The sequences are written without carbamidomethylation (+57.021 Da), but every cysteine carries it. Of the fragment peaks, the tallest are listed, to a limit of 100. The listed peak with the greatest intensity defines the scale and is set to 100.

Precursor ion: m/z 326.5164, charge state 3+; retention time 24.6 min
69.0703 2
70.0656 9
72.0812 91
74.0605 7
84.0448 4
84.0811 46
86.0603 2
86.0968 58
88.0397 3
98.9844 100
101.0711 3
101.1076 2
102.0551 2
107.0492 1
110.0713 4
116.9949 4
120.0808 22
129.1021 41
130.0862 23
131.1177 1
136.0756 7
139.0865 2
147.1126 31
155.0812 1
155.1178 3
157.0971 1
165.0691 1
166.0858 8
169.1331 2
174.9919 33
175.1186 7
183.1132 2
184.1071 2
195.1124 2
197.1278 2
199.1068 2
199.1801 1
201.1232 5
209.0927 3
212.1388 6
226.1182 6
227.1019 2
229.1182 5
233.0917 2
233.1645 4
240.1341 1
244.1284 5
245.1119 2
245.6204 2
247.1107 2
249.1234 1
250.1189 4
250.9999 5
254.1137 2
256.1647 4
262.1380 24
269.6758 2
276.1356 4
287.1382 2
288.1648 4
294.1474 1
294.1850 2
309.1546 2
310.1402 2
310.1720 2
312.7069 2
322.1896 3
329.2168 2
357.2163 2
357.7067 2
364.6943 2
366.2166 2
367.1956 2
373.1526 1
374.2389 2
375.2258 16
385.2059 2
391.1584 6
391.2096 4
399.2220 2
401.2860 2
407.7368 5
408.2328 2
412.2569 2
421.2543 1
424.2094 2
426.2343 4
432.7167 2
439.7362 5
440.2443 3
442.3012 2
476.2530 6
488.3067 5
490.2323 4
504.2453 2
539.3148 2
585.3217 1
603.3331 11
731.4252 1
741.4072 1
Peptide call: VM[Oxidation]KDILDK [secure, 99%]
Monoisotopic mass: 976.5263 Da | Precursor mass error: +1.1 ppm | Intensity explained: 54% | Backbone bonds with an ion: 7 of 7 | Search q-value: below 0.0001 | Precursor neutral mass: 976.527 Da | Residues whose order the peaks leave open: none
Matched peaks:
| m/z | ion |
|---|---|
| 72.0812 | Imm-V |
| 74.0605 | y1++ |
| 84.0811 | Imm-K-NH3 |
| 86.0968 | Imm-L/I |
| 88.0397 | Imm-D |
| 101.1076 | Imm-K |
| 129.1021 | y1-H2O |
| 130.0862 | y1-NH3 |
| 147.1126 | y1 |
| 183.1132 | b2-CH4SO |
| 244.1284 | y2-H2O |
| 245.1119 | y2-NH3 |
| 245.6204 | b4++ |
| 247.1107 | b2 |
| 262.1380 | y2 |
| 357.2163 | y3-H2O |
| 357.7067 | y6-NH3++ |
| 366.2166 | y6++ |
| 375.2258 | y3 |
| 407.7368 | y7-CH4SO++ |
| 426.2343 | b4-CH4SO |
| 439.7362 | y7++ |
| 488.3067 | y4 |
| 490.2323 | b4 |
| 504.2453 | int(M[Oxidation]KDI) |
| 539.3148 | b5-CH4SO |
| 585.3217 | y5-H2O |
| 603.3331 | y5 |
| 731.4252 | y6 |

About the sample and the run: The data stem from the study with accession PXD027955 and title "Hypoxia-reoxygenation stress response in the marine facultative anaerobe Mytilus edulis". The origin of the sample is Mytilus edulis. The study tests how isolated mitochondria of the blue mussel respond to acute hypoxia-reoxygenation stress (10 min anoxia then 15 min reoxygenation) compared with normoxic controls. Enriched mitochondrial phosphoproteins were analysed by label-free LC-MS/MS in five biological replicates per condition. Sample details: material: digestive gland mitochondria; extract: phosphoprotein enrichment; treatment: hypoxia-reoxygenation (10 min anoxia, 15 min reoxygenation). enzyme=trypsin. Mass spectrometer used: Q Exactive.